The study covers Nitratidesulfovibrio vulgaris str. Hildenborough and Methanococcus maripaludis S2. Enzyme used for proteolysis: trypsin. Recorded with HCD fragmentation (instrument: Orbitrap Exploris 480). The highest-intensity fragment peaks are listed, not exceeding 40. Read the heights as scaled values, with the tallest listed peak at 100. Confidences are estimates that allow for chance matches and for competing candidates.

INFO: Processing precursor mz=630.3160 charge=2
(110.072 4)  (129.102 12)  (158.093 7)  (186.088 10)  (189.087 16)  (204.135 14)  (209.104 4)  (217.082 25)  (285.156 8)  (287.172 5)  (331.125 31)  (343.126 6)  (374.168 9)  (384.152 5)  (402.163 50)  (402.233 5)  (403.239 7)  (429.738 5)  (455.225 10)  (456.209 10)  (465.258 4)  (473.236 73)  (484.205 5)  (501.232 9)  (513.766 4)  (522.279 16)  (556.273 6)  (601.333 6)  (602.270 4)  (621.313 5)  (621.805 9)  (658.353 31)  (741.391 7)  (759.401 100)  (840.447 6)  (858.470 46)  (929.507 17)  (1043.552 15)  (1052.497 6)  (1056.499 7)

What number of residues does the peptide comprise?
Peptide length = 13 residues.

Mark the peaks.
204.135 (y2); 473.236 (y5); 601.333 (y6); 658.353 (y7); 759.401 (y8); 858.470 (y9); 429.738 (y9^2); 929.507 (y10); 465.258 (y10^2); 1043.552 (y11); 522.279 (y11^2); 217.082 (b2); 331.125 (b3); 402.163 (b4); 501.232 (b5); 1056.499 (b11); 129.102 (y1-H2O); 455.225 (y5-H2O); 456.209 (y5-NH3); 741.391 (y8-H2O); 513.766 (y11-NH3^2); 384.152 (b4-H2O); 484.205 (b5-NH3); 189.087 (a2); 374.168 (a4); 621.313 (precursor-H2O^2); 621.805 (precursor-NH3^2); 158.093 (internal NA-CO); 186.088 (internal NA); 285.156 (internal NAV); 287.172 (internal TGK)

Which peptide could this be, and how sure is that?
1. SENAVTGKPGDGK - 99%

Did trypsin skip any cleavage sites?
None were missed.